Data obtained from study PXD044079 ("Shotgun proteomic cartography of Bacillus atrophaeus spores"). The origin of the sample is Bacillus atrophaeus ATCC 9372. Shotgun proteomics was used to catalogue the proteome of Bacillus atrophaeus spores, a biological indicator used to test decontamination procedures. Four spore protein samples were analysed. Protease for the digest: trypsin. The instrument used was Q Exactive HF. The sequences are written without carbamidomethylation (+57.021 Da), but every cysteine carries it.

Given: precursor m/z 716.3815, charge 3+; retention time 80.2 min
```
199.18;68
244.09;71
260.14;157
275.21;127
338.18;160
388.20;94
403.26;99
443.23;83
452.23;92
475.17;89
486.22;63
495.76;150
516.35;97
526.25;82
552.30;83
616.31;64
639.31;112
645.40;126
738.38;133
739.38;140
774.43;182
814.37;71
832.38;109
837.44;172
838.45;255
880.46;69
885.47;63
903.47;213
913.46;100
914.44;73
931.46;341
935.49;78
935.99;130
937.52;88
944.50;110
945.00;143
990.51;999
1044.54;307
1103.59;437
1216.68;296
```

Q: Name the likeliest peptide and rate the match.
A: MKQDIESVLISEEEIQKK, very high, 99%

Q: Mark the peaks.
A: [(244.09, "QD internal"), (260.14, "b2+"), (275.21, "y2+"), (388.20, "b3+"), (403.26, "y3+"), (443.23, "y7-H2O++"), (475.17, "SEEE internal"), (486.22, "QDIE internal"), (495.76, "y8++"), (516.35, "y4+"), (552.30, "y9++"), (616.31, "b5+"), (645.40, "y5+"), (774.43, "y6+"), (814.37, "b7-H2O+"), (832.38, "b7+"), (880.46, "y15++"), (885.47, "y7-H2O+"), (903.47, "y7+"), (914.44, "b8-NH3+"), (931.46, "b8+"), (935.49, "y16-H2O++"), (935.99, "y16-NH3++"), (944.50, "y16++"), (945.00, "y16++ isotope"), (990.51, "y8+"), (1044.54, "b9+"), (1103.59, "y9+"), (1216.68, "y10+")]

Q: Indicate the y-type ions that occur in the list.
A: y2, y3, y4, y5, y6, y7, y8, y9, y10, y15 and y16.